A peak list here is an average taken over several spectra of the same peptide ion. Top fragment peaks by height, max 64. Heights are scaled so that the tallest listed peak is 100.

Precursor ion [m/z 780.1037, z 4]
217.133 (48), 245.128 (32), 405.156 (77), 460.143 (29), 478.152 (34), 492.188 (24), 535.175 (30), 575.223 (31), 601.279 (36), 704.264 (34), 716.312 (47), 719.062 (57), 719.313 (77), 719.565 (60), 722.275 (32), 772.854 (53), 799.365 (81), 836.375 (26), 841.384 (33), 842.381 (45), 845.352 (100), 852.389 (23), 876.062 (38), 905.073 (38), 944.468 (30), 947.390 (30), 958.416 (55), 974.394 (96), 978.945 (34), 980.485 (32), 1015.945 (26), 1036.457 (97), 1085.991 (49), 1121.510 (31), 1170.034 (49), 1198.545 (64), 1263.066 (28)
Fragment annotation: 716.31 (y6), 845.35 (y7 +E), 974.39 (y8 +E), 772.85 (y13^2), 841.38 (y14^2 +H), 978.95 (y16^2 +FQ), 1036.46 (y17^2 +D), 1085.99 (y18^2 +V), 1121.51 (y19^2 +A), 1170.03 (y20^2 +P), 1198.55 (y21^2 +G), 799.37 (y21^3), 1263.07 (y22^2 +E), 842.38 (y22^3), 876.06 (y23^3 +T), 905.07 (y24^3 +S), 958.42 (y25^3 +C(cam)), 719.06 (y25^4), 245.13 (b2 +ML), 405.16 (b3 +C(cam)), 492.19 (b4 +S), 722.28 (b6 +TE), 947.39 (b9 +GPA), 1015.95 (b18^2), 575.22 (b5-H2O), 704.26 (b6-H2O), 217.13 (a2), 478.15 (int. C(cam)STE), 719.31 (y25^4 M+1), 719.57 (y25^4 M+2)
Rank 1: MLC(cam)STEGPAVDFQHPVFNIEEDEHSTK
Confidence: 0.99
Theoretical neutral mass: 3116.3856 Da | Share of listed intensity explained: 88% | Order not fixed by the main ion series: M1-L2, F12-Q13, P15-N18, D22-K27

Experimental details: The sample derives from Zea mays. Fragmentation used: CID.